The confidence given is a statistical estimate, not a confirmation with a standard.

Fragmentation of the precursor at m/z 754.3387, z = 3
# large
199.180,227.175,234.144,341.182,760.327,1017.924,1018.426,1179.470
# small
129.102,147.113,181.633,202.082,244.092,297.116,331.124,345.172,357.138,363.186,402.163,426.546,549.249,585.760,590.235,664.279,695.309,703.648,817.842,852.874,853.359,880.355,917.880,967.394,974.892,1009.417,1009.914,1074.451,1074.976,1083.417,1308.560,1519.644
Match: LISNEANPDKPDSTDDADESK
Confidence in the match: confident, 99%
Competing matches: none
Mods: none | Formula: C91H145N25O42 | Calculated monoisotopic mass: 2259.9979 Da | Intensity explained: 84% | Bonds covered: 12 of 20 | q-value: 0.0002 | Precursor neutral mass: 2259.994 Da | Order not fixed by the main ion series: S3-E5, A6-N7, P8-K10, P11-D12, T14-D15, A17-D18
Interpreted peaks:
ion	m/z
y1+	147.113
y2+	234.144
y3+	363.186
y5+	549.249
y6+	664.279
y8+	880.355
y9+	967.394
y11+	1179.470
y11++	590.235
y14+	1519.644
y14++	760.327
y16++	852.874
y19++	1017.924
y20++	1074.451
b2+	227.175
y1-H2O+	129.102
y3-H2O+	345.172
y19-NH3++	1009.417
a2+	199.180
int SN	202.082
int NE	244.092
int SNE	331.124
int PDK	341.182
int SNEA	402.163
y19-NH3++ isotope	1009.914
y19++ isotope	1018.426

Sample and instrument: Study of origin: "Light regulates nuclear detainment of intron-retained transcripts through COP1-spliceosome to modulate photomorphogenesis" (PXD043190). The analysed material came from Arabidopsis thaliana. For digestion, trypsin was used. Precursors were fragmented using HCD; instrument: Orbitrap Fusion.